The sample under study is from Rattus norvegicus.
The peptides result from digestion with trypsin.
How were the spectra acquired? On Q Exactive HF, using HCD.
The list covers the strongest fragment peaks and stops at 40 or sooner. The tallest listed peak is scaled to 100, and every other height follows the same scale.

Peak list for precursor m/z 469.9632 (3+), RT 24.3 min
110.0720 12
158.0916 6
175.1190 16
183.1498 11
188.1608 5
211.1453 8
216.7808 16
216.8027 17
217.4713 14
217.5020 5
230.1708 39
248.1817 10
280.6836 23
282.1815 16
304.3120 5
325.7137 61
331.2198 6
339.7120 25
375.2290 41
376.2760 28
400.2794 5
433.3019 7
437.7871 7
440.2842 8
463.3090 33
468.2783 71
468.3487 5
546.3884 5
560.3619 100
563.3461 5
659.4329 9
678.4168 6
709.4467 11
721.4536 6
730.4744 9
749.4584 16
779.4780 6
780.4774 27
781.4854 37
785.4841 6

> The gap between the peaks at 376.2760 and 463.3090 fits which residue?
Observed 87.0330, residue mass 87.0320, matched to serine (S).

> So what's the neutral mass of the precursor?
Neutral mass: 1406.868 Da; formula: (m/z − 1.00728) × 3.

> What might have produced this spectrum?
#1 (tmt)-THPLAVPSK(tmt): firm, 99%

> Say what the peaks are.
{"H immonium": 110.0720, "int. PL-CO": 183.1498, "int. PL": 211.1453, "intact tag": 230.1708, "y3++": 280.6836, "int. PLA": 282.1815, "b1": 331.2198, "b4++": 339.7120, "b5++": 375.2290, "y1": 376.2760, "a2": 440.2842, "y2": 463.3090, "b2": 468.2783, "y3": 560.3619, "y4": 659.4329, "b4": 678.4168, "a5": 721.4536, "y5": 730.4744, "b5": 749.4584}

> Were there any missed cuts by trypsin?
No.

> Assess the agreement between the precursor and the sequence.
The mass error is +1.9 ppm, as the calculated m/z is 469.9623.